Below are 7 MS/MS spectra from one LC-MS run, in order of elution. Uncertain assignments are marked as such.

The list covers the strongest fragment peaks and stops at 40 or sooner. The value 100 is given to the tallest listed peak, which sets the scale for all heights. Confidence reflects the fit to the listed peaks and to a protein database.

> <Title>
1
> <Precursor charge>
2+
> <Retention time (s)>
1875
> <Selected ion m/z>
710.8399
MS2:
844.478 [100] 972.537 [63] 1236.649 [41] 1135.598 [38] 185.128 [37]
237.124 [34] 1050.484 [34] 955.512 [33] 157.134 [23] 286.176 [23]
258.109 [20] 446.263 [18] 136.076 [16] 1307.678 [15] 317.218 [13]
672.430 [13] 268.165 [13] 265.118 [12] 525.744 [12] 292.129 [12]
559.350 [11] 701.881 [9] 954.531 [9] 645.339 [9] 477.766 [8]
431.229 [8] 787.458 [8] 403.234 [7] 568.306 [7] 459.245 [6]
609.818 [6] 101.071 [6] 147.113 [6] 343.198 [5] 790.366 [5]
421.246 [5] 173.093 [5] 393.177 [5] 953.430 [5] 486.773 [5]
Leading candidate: AADIPYCIDHFR (fairly high, 90%)
Taxon: Cellulophaga lytica; Precursor neutral mass: 1419.665 Da
What each peak is: 136.076 is imm. Y | 258.109 is b3 | 459.245 is y3 | 525.744 is y8^2+ | 790.366 is y6 | 953.430 is y7 | 1050.484 is y8

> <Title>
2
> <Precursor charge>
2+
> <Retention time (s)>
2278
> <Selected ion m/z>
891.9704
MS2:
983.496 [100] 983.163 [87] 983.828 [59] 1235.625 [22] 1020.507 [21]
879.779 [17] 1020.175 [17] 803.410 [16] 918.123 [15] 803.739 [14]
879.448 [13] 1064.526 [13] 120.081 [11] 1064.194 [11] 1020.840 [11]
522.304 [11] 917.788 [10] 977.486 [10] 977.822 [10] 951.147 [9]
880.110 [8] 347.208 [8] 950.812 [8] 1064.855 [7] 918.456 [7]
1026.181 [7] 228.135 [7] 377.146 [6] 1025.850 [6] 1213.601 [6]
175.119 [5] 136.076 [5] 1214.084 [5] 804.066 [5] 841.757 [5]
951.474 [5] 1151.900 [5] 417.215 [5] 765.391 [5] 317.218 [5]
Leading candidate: LGYTLPNDISEQIGLK with a sodium ion in place of a proton (+21.982 Da) (unlocalised) (low, 40%)
Precursor neutral mass: 1781.926 Da
What each peak is: 136.076 is imm. Y | 317.218 is y3 | 417.215 is b4-H2O | 1235.625 is y11

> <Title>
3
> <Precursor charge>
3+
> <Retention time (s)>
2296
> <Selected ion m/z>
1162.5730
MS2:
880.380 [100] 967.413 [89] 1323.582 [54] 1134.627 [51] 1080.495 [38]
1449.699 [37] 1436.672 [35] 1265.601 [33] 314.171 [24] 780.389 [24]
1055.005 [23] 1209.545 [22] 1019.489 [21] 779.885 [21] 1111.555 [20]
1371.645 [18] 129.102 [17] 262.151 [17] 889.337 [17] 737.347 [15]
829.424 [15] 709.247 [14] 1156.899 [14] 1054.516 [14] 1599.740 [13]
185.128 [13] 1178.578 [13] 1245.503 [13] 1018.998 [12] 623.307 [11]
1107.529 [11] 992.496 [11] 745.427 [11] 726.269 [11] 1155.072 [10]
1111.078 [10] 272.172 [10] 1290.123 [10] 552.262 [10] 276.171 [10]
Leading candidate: IAEFKGVYGENVNHVTYDAISADAALNAFEEK (fairly high, 90%)
Modifications: none; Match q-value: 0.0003; Taxon: Cellulophaga lytica; Precursor neutral mass: 3484.697 Da; Specificity: one end was not made by the enzyme
What each peak is: 129.102 is y1-H2O | 185.128 is b2 | 314.171 is b3 | 552.262 is y4 | 623.307 is y5 | 737.347 is y6 | 745.427 is b7 | 779.885 is b14^2+ | 780.389 is b14^2+ isotope | 829.424 is b15^2+ | 992.496 is y9 | 1018.998 is b18^2+ | 1054.516 is b19^2+ | 1107.529 is y10 | 1156.899 is p-NH3^3+ | 1178.578 is y11 | 1265.601 is y12 | 1449.699 is y14

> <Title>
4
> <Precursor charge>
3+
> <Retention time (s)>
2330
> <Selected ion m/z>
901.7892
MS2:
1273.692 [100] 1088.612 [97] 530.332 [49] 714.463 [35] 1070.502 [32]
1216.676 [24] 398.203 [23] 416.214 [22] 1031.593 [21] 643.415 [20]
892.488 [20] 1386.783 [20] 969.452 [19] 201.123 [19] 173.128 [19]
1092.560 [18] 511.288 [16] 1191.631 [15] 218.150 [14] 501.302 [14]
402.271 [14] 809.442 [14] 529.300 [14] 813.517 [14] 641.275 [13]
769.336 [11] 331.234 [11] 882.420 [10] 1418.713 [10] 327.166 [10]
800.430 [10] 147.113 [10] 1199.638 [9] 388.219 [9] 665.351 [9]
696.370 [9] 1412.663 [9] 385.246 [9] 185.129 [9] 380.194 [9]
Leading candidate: TVLTQEKEYVVNDLTSLQSEYDK at M+1 (fairly high, 90%)
Modifications: none; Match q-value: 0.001; Taxon: Cellulophaga lytica; Precursor neutral mass: 2702.346 Da (M+1 peak)
What each peak is: 147.113 is y1 | 173.128 is a2 | 201.123 is b2 | 416.214 is SLQS internal | 641.275 is y5 | 769.336 is y6 | 882.420 is y7 | 969.452 is y8 | 1070.502 is y9 | 1092.560 is b9 | 1191.631 is b10 | 1412.663 is y12

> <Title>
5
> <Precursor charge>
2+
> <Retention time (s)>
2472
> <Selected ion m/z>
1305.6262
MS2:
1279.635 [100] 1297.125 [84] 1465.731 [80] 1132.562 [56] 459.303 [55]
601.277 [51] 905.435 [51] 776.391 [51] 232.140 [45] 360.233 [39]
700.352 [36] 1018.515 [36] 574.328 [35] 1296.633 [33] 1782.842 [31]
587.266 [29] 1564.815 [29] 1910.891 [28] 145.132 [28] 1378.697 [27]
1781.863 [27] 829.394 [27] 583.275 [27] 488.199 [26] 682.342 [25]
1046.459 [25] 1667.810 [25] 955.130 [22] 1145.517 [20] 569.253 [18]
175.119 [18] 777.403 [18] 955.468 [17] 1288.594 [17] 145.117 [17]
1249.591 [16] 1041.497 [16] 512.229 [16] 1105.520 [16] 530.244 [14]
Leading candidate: IGTEEAVENCVSVFNLESDDVKGR (fairly high, 90%)
Taxon: Cellulophaga lytica; Precursor neutral mass: 2609.238 Da
What each peak is: 175.119 is y1 | 232.140 is y2 | 360.233 is y3 | 459.303 is y4 | 512.229 is b5-H2O | 530.244 is b5 | 574.328 is y5 | 583.275 is b6-H2O | 601.277 is b6 | 682.342 is b7-H2O | 700.352 is b7 | 776.391 is y7 | 829.394 is b8 | 905.435 is y8 | 1018.515 is y9 | 1046.459 is b10 | 1105.520 is y20^2+ | 1132.562 is y10 | 1145.517 is b11 | 1279.635 is y11 | 1296.633 is p-H2O^2+ | 1297.125 is p-NH3^2+ | 1378.697 is y12 | 1465.731 is y13 | 1564.815 is y14 | 1667.810 is y15 | 1781.863 is y16 | 1910.891 is y17

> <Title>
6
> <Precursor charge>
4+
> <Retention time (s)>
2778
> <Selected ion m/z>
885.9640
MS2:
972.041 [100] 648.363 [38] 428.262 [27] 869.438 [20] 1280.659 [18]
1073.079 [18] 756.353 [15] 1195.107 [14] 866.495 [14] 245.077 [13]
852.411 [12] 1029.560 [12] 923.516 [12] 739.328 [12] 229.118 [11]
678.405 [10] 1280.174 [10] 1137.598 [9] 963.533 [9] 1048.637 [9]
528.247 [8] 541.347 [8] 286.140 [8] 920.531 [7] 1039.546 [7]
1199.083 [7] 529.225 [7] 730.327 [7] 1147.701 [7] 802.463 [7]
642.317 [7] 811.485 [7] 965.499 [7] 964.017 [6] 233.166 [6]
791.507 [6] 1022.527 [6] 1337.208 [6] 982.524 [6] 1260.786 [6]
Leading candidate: IDIDNANILGLDESDPNGADDIIVKELHLPVGR (high, 99%)
Modifications: none; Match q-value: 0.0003; Taxon: Cellulophaga lytica; Precursor neutral mass: 3539.827 Da; Specificity: one end was not made by the enzyme
What each peak is: 229.118 is b2 | 245.077 is DE internal | 286.140 is GLD internal | 428.262 is y4 | 541.347 is y5 | 642.317 is b6 | 648.363 is y18^3+ | 678.405 is y6 | 739.328 is b7-NH3 | 756.353 is b7 | 802.463 is y14^2+ | 852.411 is b8-NH3 | 866.495 is y16^2+ | 869.438 is b8 | 920.531 is y8 | 923.516 is y17^2+ | 963.533 is y18-NH3^2+ | 965.499 is b9-NH3 | 972.041 is y18^2+ | 982.524 is b9 | 1022.527 is b10-NH3 | 1029.560 is y19^2+ | 1039.546 is b10 | 1048.637 is y9 | 1073.079 is y20^2+ | 1137.598 is y21^2+ | 1147.701 is y10 | 1195.107 is y22^2+ | 1260.786 is y11 | 1280.174 is y24^2+

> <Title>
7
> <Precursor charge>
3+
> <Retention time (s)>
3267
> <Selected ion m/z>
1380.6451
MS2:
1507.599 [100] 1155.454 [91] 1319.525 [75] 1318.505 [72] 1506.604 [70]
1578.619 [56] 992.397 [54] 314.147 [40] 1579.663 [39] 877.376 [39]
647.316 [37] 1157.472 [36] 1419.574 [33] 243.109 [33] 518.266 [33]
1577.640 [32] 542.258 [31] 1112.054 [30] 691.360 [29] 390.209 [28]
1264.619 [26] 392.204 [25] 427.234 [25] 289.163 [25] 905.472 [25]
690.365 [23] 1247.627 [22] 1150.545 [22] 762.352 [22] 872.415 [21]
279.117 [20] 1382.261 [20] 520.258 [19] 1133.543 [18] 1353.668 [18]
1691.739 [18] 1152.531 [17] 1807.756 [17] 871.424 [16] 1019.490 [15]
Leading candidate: MFLQGLNTNMLSSQGTAINQALDLASTYYDDDEQTNR at M+1 (fairly high, 95%)
Modifications: none; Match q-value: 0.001; Taxon: Cellulophaga lytica; Precursor neutral mass: 4138.913 Da (M+1 peak)
What each peak is: 243.109 is NQ internal | 279.117 is b2 | 289.163 is y2 | 314.147 is NQA internal | 390.209 is y3 | 392.204 is b3 | 427.234 is AINQ internal | 518.266 is y4 | 520.258 is b4 | 647.316 is y5 | 690.365 is b6 | 762.352 is y6 | 877.376 is y7 | 905.472 is b8 | 992.397 is y8 | 1019.490 is b9 | 1150.545 is b10 | 1155.454 is y9 | 1318.505 is y10 | 1419.574 is y11 | 1506.604 is y12 | 1507.599 is y12 isotope | 1577.640 is y13

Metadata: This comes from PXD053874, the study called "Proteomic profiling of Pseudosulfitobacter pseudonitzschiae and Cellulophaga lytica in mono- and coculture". The study's record names Cellulophaga lytica and Pseudosulfitobacter pseudonitzschiae. Cells harvested from RMAR agar plates, lysed in SDS/DTT buffer by sonication, digested using protein aggregation capture on microparticles; nano-LC (nLC1000) Orbitrap Exploris 480 data-dependent MS/MS, label-free quantification with MaxQuant. Sample conditions: material: cells from agar colonies; medium: RMAR agar (1.2% agar). enzyme=trypsin. Fragmentation by HCD; spectra measured on Orbitrap Exploris 480.